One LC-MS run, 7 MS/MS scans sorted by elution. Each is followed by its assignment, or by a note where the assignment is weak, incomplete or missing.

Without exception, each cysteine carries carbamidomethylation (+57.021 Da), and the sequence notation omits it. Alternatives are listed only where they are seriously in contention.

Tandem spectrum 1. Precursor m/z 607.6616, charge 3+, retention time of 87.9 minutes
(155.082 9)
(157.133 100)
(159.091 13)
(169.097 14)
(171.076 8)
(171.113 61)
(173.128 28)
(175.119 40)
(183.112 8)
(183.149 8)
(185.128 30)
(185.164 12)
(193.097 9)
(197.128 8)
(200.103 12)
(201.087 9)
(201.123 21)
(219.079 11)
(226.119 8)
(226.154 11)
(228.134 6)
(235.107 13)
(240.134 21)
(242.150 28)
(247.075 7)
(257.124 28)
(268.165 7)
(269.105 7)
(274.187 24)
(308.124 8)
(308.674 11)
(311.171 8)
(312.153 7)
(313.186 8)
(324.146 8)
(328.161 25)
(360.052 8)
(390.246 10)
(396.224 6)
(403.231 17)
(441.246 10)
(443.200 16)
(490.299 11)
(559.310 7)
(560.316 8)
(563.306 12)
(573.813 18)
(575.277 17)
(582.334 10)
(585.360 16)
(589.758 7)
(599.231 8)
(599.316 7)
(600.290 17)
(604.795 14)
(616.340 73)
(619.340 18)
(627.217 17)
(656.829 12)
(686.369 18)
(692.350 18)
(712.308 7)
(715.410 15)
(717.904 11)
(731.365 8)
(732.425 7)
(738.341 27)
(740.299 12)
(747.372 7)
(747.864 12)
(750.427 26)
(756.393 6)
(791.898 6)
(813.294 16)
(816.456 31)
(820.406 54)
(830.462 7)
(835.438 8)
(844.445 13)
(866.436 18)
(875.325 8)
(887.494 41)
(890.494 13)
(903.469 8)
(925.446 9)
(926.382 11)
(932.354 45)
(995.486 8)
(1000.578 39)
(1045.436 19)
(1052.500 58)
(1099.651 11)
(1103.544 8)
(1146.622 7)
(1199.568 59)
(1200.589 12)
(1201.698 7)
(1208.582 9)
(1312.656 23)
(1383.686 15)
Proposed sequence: LSGYAETVLATVPESKR
Estimated confidence: secure
Other candidates: none in contention
Mods: none
Chemical formula: C80H133N21O27
Taxon: Ruegeria pomeroyi
Precursor neutral mass: 1819.963 Da
Order taken from the database: L1-S2, G3-T7, P13-E14, S15-K16
Annotation: {"175.119": "y1", "390.246": "y3", "616.340": "y5", "308.674": "y5²⁺", "715.410": "y6", "816.456": "y7", "887.494": "y8", "1000.578": "y9", "1099.651": "y10", "201.123": "b2", "599.316": "y5-NH3", "183.112": "b2-H2O", "240.134": "b3-H2O", "173.128": "a2", "308.124": "internal SGY"}

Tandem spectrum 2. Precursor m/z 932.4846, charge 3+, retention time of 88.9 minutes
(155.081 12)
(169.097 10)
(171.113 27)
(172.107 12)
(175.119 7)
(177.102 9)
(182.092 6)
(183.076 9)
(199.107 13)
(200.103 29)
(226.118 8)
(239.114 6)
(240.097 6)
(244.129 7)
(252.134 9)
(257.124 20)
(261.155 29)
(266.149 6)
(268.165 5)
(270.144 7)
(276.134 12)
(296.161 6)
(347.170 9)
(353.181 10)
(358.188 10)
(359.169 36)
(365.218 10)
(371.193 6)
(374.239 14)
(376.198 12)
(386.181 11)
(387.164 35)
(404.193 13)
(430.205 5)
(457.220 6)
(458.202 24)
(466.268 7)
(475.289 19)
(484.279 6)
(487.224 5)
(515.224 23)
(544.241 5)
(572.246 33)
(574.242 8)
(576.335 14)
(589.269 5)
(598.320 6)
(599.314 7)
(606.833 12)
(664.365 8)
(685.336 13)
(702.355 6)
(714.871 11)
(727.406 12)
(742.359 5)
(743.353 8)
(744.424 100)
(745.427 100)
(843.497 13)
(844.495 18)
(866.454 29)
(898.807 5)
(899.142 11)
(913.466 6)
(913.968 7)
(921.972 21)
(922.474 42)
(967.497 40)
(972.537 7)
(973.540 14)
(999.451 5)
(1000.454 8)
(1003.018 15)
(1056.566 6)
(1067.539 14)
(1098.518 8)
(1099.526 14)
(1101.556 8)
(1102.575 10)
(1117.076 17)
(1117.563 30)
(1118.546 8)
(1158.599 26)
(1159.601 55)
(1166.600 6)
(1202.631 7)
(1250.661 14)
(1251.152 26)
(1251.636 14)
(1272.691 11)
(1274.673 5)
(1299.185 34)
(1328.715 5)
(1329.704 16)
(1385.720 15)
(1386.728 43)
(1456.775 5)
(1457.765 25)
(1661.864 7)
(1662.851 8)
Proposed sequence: TPPPAVVEAPPVPDTDRPQGAAMLAAAR
Estimated confidence: probable
Other candidates: none in contention
Mods: none
Chemical formula: C122H199N35O38S
Taxon: Ruegeria pomeroyi
Precursor neutral mass: 2794.432 Da
Order taken from the database: P4-A5, V12-D14, T15-D16, R17-A27
Annotation: {"175.119": "y1", "606.833": "y12²⁺", "714.871": "y14²⁺", "967.497": "y19²⁺", "1003.018": "y20²⁺", "1067.539": "y21²⁺", "1117.076": "y22²⁺", "1166.600": "y23²⁺", "1250.661": "y25²⁺", "1299.185": "y26²⁺", "866.454": "y26³⁺", "898.807": "y27³⁺", "199.107": "b2", "296.161": "b3", "1056.566": "b11", "598.320": "y12-NH3²⁺", "171.113": "a2", "268.165": "a3", "899.142": "y27³⁺ 13C", "1251.152": "y25²⁺ 13C"}

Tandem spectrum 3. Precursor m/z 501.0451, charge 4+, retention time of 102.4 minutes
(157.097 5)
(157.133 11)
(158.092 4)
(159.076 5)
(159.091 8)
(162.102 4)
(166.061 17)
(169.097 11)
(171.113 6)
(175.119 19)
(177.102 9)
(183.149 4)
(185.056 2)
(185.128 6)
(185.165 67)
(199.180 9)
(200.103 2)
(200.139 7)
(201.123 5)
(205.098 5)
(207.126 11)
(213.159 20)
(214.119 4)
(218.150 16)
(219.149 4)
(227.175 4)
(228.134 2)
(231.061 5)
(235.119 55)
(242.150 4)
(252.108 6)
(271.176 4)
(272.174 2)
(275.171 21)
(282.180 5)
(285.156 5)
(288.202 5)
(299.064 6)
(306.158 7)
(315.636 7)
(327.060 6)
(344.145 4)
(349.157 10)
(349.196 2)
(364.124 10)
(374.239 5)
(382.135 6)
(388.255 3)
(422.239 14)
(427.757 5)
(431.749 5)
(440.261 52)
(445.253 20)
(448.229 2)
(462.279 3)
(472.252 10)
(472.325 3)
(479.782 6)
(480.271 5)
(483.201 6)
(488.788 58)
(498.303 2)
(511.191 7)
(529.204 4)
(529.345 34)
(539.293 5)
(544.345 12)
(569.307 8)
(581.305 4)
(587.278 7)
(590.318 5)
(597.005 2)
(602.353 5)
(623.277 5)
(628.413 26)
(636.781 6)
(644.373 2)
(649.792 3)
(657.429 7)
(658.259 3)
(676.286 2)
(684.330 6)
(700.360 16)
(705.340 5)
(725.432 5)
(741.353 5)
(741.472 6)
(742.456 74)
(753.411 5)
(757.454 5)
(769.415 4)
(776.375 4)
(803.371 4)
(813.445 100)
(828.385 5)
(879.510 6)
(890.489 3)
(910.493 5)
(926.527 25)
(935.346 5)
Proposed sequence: VILLDRVTDPHNVGAILR
Estimated confidence: secure
Other candidates: none in contention
Mods: none
Chemical formula: C89H153N27O25
Taxon: Ruegeria pomeroyi
Precursor neutral mass: 2000.151 Da
Order taken from the database: V1-I2, L3-D9, A15-I16
Annotation: {"175.119": "y1", "288.202": "y2", "472.325": "y4", "529.345": "y5", "628.413": "y6", "742.456": "y7", "879.510": "y8", "440.261": "y8²⁺", "488.788": "y9²⁺", "597.005": "y16³⁺", "213.159": "b2", "158.092": "y1-NH3", "271.176": "y2-NH3", "725.432": "y7-NH3", "431.749": "y8-NH3²⁺", "480.271": "y9-NH3²⁺", "185.165": "a2", "228.134": "internal VGA", "242.150": "internal GAI", "448.229": "internal PHNV", "472.252": "internal DRVT", "498.303": "internal LLDR"}
Probable second peptide in the scan: EDHFFSGDFFGAK/3 at m/z 501.89, with y2 218.150, y3 275.171, b3 382.135, y4 422.239, b4 529.204, y5 569.307, y6 684.330, y7 741.353, y8 828.385, b8 935.346

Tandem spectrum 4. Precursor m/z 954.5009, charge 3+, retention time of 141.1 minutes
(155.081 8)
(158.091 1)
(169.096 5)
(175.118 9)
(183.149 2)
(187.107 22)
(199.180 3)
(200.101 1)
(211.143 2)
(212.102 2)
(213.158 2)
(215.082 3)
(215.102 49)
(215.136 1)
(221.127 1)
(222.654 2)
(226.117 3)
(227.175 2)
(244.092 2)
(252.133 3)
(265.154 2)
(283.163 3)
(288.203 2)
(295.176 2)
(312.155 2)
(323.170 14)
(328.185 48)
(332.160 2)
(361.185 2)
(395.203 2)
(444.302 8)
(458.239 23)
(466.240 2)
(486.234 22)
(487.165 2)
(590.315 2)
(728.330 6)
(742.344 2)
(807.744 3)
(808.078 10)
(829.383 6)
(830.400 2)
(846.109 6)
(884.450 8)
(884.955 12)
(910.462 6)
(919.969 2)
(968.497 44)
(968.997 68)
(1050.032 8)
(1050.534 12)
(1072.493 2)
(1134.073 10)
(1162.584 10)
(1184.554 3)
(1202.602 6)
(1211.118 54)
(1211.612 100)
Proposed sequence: DVLLPGPAYPAPEAGPEALAEMIDRLR
Estimated confidence: probable
Other candidates: none in contention
Mods: none
Chemical formula: C128H205N33O39S
Taxon: Ruegeria pomeroyi
Precursor neutral mass: 2860.481 Da
Order taken from the database: D1-V2, P7-A8, P12-D24
Annotation: {"175.118": "y1", "288.203": "y2", "444.302": "y3", "222.654": "y3²⁺", "884.450": "y16²⁺", "919.969": "y17²⁺", "968.497": "y18²⁺", "1050.032": "y19²⁺", "1134.073": "y21²⁺", "1162.584": "y22²⁺", "1211.118": "y23²⁺", "215.102": "b2", "328.185": "b3", "158.091": "y1-NH3", "458.239": "y7-NH3²⁺", "1202.602": "y23-NH3²⁺", "187.107": "a2", "155.081": "internal PG", "169.096": "internal PA", "183.149": "internal LP-CO", "199.180": "internal LL-CO", "211.143": "internal LP", "213.158": "internal VL", "226.117": "internal GPA", "227.175": "internal LL", "252.133": "internal PGP", "323.170": "internal PGPA", "332.160": "internal PAY", "486.234": "internal PGPAY", "884.955": "y16²⁺ 13C", "968.997": "y18²⁺ 13C", "1050.534": "y19²⁺ 13C", "1211.612": "y23²⁺ 13C"}

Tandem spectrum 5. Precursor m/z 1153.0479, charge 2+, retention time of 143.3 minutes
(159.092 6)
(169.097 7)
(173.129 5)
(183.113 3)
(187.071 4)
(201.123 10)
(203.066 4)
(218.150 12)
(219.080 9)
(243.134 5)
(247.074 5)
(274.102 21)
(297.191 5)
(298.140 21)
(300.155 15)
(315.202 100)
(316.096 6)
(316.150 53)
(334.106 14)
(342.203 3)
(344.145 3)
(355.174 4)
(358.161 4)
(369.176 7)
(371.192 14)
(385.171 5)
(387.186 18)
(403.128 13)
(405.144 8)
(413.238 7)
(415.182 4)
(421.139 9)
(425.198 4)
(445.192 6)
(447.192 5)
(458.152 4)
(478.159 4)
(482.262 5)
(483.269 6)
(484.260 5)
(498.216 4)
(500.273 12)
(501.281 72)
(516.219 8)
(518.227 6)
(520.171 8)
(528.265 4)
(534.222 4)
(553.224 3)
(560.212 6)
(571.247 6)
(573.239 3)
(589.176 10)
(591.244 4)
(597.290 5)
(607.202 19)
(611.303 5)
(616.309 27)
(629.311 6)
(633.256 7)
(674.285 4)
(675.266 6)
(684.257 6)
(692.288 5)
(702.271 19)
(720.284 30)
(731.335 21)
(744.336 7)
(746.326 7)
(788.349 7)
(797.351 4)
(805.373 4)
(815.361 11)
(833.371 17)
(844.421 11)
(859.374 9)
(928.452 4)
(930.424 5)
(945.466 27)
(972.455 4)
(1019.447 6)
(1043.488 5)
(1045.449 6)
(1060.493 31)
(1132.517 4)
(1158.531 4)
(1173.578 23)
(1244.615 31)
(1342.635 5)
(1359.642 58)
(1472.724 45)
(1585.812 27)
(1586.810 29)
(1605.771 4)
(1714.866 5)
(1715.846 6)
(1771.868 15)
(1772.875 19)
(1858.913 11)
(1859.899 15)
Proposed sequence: ISDMSGELLDALDTLDDWPAK
Estimated confidence: secure
Other candidates: none in contention
Mods: none
Chemical formula: C100H157N23O37S
Taxon: Ruegeria pomeroyi
Precursor neutral mass: 2304.081 Da
Order taken from the database: I1-S2, A20-K21
Annotation: {"218.150": "y2", "315.202": "y3", "501.281": "y4", "616.309": "y5", "731.335": "y6", "844.421": "y7", "945.466": "y8", "1060.493": "y9", "1173.578": "y10", "1244.615": "y11", "1359.642": "y12", "1472.724": "y13", "1585.812": "y14", "1714.866": "y15", "1771.868": "y16", "1858.913": "y17", "201.123": "b2", "316.150": "b3", "447.192": "b4", "534.222": "b5", "591.244": "b6", "720.284": "b7", "833.371": "b8", "1132.517": "b11", "297.191": "y3-H2O", "483.269": "y4-H2O", "183.113": "b2-H2O", "298.140": "b3-H2O", "573.239": "b6-H2O", "702.271": "b7-H2O", "815.361": "b8-H2O", "928.452": "b9-H2O", "173.129": "a2", "692.288": "a7", "805.373": "a8", "169.097": "internal PA", "187.071": "internal GE", "203.066": "internal SD", "219.080": "internal MS", "243.134": "internal EL", "247.074": "internal DM", "274.102": "internal SGE", "300.155": "internal GEL", "316.096": "internal SDM-H2O", "334.106": "internal SDM", "342.203": "internal LLD", "344.145": "internal LDD", "355.174": "internal WPA", "387.186": "internal SGEL", "405.144": "internal MSGE", "413.238": "internal GELL", "415.182": "internal DALD", "421.139": "internal SDMS", "445.192": "internal DTLD", "159.092": "W immonium", "1586.810": "y14 13C", "1772.875": "y16 13C"}

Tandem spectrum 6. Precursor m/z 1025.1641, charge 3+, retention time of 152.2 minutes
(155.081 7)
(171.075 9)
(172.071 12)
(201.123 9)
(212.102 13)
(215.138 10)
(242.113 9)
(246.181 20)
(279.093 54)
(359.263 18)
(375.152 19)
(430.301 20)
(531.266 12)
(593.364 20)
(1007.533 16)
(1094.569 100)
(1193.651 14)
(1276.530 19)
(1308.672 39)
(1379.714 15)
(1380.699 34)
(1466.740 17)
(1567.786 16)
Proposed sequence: GNDGDTTTFGVGATLVTSADVSEDAVYALVK
Estimated confidence: probable
Other candidates: none in contention
Mods: none
Chemical formula: C132H209N33O51
Taxon: Ruegeria pomeroyi
Precursor neutral mass: 3072.470 Da
Order taken from the database: G1-N2, D3-V16, E23-V26, V30-K31
Annotation: {"246.181": "y2", "359.263": "y3", "430.301": "y4", "593.364": "y5", "1007.533": "y9", "1094.569": "y10", "1193.651": "y11", "1308.672": "y12", "1379.714": "y13", "1466.740": "y14", "1567.786": "y15", "172.071": "b2", "1276.530": "b14-H2O", "201.123": "internal VT", "215.138": "internal TL", "375.152": "internal GDTT"}

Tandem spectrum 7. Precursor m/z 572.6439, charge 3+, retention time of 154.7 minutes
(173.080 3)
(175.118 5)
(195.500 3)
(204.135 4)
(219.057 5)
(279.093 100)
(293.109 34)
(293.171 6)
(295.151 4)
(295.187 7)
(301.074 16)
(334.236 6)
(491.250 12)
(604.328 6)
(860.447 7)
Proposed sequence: ASAGLLITEGAQISAEGK
Estimated confidence: uncertain
Other candidates: none in contention
Precursor neutral mass: 1714.910 Da
Annotation: {"204.135": "y2", "491.250": "y5", "604.328": "y6", "860.447": "y9"}

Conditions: The study's record names Alteromonas macleodii and Ruegeria pomeroyi DSS-3. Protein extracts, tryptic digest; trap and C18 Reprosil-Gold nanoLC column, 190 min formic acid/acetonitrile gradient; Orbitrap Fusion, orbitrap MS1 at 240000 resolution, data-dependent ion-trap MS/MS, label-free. Conditions of this sample: strain: DSS-3; material: cells; medium: acetate. Proteins were digested with trypsin. Note that the instrument was Orbitrap Fusion.